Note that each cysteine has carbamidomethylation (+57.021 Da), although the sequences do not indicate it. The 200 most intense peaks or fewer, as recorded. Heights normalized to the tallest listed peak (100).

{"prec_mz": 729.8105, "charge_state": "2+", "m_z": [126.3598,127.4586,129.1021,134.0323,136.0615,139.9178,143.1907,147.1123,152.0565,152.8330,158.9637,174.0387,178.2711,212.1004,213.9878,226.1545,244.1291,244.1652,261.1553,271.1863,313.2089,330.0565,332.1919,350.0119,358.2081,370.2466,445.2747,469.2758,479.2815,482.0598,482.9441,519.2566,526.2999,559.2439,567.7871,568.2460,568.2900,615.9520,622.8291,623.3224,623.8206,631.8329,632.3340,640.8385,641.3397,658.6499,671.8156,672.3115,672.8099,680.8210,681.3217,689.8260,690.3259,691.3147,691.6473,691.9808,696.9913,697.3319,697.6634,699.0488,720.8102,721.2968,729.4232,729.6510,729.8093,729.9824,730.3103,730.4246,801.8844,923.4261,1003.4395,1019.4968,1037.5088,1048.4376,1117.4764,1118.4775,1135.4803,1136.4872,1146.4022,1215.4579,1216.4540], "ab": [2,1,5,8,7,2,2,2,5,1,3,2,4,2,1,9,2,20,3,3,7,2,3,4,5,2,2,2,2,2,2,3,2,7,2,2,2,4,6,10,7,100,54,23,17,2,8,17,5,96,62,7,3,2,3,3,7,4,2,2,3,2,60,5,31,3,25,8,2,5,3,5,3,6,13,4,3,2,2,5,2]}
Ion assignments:
129.1021 y(1)-H2O
147.1123 y(1)
226.1545 y(2)-H2O
244.1652 y(2)
313.2089 b(2)
358.2081 y(3)
479.2815 b(4)-H3PO4
526.2999 y(5)-H3PO4
559.2439 b(4)-H2O
680.8210 parent-H3PO4^2
681.3217 parent-H3PO4^2 13C
720.8102 parent-H2O^2
721.2968 parent-NH3^2
729.8093 parent^2
730.3103 parent^2 13C
1003.4395 b(8)-H3PO4
1048.4376 y(9)-H3PO4
1117.4764 b(9)-H3PO4
1118.4775 b(9)-H3PO4 13C
1146.4022 y(9)
1215.4579 b(9)
1216.4540 b(9) 13C
Top candidate: RRPS(ph)EES(ph)VNPK - 0.99
Modified residues: phosphorylation on S4 and phosphorylation on S7 | Molecular formula: C53H93N19O25P2 | Monoisotopic mass: 1457.6065 Da | Precursor mass error: -0.1 ppm | Backbone bonds with an ion: 4 of 10 | Observed mass: 1457.606 Da | Stretches of unproven order: P3-V8

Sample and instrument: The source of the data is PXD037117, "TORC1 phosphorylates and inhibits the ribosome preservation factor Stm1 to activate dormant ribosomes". Organisms in this study: Saccharomyces cerevisiae and Homo sapiens. Experimental condition: extract: phosphopeptides (Fe(III)-IMAC enrichment). Spectra from Orbitrap Fusion Lumos.